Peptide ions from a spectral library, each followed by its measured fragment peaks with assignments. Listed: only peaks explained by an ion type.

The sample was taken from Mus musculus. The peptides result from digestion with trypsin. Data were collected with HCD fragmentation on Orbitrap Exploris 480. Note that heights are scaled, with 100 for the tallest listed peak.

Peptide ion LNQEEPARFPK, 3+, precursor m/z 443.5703
973.512 [35] (y8+) / 844.466 [28] (y7+) /
715.426 [100] (y6+) / 599.793 [24] (y10-NH3++) /
543.269 [16] (b9++) / 542.780 [45] (y9-NH3++) /
542.281 [14] (y9-H2O++) / 413.732 [21] (y7-H2O++) /
358.217 [55] (y6++) / 244.166 [51] (y2+) /
228.135 [37] (b2+) / 211.108 [27] (b2-NH3+) /
200.139 [53] (a2+) / 147.113 [33] (y1+)
Est. probability: 99%